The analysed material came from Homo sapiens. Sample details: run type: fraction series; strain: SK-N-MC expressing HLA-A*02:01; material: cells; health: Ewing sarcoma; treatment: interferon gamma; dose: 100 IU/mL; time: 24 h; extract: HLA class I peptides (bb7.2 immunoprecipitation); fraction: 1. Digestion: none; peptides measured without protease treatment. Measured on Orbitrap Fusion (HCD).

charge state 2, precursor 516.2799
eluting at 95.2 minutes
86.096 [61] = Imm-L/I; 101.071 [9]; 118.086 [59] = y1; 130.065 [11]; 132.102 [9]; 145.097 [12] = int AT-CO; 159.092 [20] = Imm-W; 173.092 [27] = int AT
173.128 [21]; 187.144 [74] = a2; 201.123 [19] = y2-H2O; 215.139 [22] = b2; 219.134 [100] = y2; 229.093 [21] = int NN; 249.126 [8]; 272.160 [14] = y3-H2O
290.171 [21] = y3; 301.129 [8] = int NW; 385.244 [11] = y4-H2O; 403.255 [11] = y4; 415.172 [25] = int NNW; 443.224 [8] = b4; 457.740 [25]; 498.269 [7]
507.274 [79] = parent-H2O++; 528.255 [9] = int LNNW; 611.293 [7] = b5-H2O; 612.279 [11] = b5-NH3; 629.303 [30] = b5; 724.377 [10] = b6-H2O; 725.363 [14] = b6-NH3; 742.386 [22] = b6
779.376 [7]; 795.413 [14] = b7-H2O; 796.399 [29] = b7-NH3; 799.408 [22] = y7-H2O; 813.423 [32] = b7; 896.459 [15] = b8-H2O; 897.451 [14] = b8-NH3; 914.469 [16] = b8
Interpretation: TLNNWLATV, 99%
Mods: none
Elemental formula: C47H74N12O14
Calculated monoisotopic mass: 1030.5447 Da
Precursor neutral mass: 1030.545 Da